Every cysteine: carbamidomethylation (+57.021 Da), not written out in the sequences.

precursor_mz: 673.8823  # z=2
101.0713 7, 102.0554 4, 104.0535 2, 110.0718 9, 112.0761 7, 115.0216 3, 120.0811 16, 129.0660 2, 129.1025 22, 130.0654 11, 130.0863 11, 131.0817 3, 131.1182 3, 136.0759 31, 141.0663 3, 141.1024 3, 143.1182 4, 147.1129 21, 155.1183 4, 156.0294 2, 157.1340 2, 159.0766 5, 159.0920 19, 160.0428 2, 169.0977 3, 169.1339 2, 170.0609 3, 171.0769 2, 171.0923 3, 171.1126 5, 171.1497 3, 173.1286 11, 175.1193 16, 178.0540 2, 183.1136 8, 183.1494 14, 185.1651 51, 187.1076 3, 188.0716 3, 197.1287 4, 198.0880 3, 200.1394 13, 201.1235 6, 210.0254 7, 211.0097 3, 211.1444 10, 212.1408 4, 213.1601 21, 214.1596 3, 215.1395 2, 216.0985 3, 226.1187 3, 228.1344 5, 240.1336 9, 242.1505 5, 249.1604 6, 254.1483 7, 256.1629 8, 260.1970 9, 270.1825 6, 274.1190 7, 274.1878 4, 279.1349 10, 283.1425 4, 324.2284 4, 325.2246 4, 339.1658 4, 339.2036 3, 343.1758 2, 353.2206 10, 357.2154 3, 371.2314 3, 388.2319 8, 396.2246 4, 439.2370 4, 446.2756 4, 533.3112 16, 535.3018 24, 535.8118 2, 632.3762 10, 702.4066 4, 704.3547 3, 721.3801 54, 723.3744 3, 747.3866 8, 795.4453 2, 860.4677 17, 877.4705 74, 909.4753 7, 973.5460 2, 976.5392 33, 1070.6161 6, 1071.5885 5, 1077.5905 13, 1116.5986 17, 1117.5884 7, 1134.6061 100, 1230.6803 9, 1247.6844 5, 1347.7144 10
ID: VLGTVK(+27.99)WFNVR
Chance of being right: 0.90
Calculated mass: 1345.7507 Da
Error: -0.5 ppm
Share of listed intensity explained: 56%
Backbone bonds with an ion: 10 of 10
Fragment annotation:
120.08 → F immonium
131.08 → internal-GT-CO
141.07 → internal-GT-H2O
143.12 → internal-LG-CO
159.08 → internal-GT
159.09 → W immonium
171.11 → internal-LG
173.13 → internal-TV-CO
175.12 → y1
183.11 → internal-TV-H2O
185.17 → a2
201.12 → internal-TV
213.16 → b2
270.18 → b3
274.19 → y2
339.20 → internal-TVK(+27.99)-H2O
343.18 → internal-K(+27.99)W
353.22 → b4-H2O
357.22 → internal-TVK(+27.99)
371.23 → b4
388.23 → y3
439.24 → y6++
535.30 → y4
704.35 → y5-NH3
721.38 → y5
795.45 → b7-NH3
877.47 → y6
976.54 → y7
1077.59 → y8
1116.60 → y9-H2O
1117.59 → y9-NH3
1134.61 → y9
1247.68 → y10

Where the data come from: The sample derives from Mus musculus. Testis lysate immunoprecipitated with anti-DNALI1 antibody and protein A/G beads; eluates acetone-precipitated, trypsin-digested; nanoLC on C18 PepMap 25 cm column, 53 min gradient, Orbitrap Fusion, HCD data-dependent acquisition. Recorded for this sample: material: testis; genotype: wild type; treatment: anti-DNALI1 immunoprecipitation; extract: anti-DNALI1 immunoprecipitate; method: Orbitrap Fusion HCD DDA. Digestion protease: trypsin. Fragment m/z values are singly charged equivalents where a charge could be assigned, and as recorded otherwise.